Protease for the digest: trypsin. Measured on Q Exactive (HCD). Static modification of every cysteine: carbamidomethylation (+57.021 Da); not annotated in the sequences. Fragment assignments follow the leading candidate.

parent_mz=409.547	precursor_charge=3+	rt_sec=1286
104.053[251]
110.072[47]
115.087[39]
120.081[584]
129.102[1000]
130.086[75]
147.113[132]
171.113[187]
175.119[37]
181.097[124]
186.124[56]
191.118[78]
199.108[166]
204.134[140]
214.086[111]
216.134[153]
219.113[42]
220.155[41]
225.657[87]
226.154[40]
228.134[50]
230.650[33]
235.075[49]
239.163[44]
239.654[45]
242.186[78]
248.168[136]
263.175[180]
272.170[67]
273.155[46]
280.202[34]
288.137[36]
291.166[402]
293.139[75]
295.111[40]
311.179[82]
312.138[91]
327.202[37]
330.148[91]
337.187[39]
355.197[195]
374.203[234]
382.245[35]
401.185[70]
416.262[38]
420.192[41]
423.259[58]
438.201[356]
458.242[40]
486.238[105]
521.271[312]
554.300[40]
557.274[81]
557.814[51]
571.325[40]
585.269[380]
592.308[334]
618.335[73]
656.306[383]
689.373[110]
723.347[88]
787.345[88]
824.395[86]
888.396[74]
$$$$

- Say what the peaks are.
  104.05  Imm-M
120.08  Imm-F
129.10  y1-18
130.09  y1-17
147.11  y1
186.12  y2-18
204.13  y2
242.19  b2
273.16  y3-18
291.17  y3
293.14  y5^2
312.14  int. PTM-18
327.20  int. KPT
330.15  int. PTM
374.20  y4-64
401.19  int. PTMA
420.19  y4-18
423.26  b4-17
438.20  y4
458.24  int. KPTM
521.27  y5-64
554.30  b5-17
557.27  y10^2
571.33  b5
585.27  y5
592.31  y6-64
656.31  y6
723.35  y7-64
787.35  y7
824.40  y8-64
888.40  y8

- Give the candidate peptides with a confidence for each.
  LKPTMAFM(ox)SGK
ID confidence: 0.99

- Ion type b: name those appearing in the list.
  b2 and b5.